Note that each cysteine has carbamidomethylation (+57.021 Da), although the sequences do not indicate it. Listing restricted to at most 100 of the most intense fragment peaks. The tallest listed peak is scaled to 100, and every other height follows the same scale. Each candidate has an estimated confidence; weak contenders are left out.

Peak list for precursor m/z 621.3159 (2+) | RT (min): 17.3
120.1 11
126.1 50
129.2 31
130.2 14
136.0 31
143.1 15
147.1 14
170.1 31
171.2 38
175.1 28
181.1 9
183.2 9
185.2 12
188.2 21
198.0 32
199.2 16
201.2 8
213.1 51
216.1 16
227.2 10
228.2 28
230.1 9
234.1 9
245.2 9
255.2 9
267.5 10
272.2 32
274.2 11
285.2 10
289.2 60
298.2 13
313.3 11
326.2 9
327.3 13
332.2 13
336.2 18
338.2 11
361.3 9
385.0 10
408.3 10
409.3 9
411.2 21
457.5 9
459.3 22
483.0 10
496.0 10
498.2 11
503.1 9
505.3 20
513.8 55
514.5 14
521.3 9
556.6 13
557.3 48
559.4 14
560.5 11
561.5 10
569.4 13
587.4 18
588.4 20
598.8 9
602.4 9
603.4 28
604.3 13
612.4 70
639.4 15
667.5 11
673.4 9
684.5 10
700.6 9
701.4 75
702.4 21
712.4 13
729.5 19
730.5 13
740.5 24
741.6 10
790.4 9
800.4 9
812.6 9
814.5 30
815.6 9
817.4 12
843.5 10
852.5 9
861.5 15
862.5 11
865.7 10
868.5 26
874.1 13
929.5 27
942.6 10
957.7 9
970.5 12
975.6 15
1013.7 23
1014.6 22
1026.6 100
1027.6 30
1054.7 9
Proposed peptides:
* QSPDINQGINR [very high]
Mods: none; Monoisotopic mass: 1240.6160 Da; Intensity explained: 39%; Cleavages seen: 9 of 10; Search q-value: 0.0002; Protein match: S-adenosylmethionine synthase (metK, P57486); Location: 99-109
Explained peaks:
y1	175.1
y2	289.2
y4	459.3
y5	587.4
y6	701.4
y7	814.5
y8	929.5
y9	1026.6
y9^2	513.8
y10^2	557.3
b2	216.1
b3	313.3
y2-NH3	272.2
b2-H2O	198.0
b4-NH3	411.2
a2	188.2
a3	285.2
precursor-H2O^2	612.4
y6 13C	702.4
y7 13C	815.6
y9 13C	1027.6

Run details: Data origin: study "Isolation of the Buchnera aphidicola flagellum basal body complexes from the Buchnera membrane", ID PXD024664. Derived from Buchnera aphidicola str. APS (Acyrthosiphon pisum). Recorded for this sample: strain: APS (symbiont of Acyrthosiphon pisum); material: Buchnera cells isolated from pea aphids; host: Acyrthosiphon pisum line LSR1, 4th instar. Proteolysis: trypsin. Which instrument? Orbitrap Fusion. Expect fragment mass errors of up to 0.5 m/z.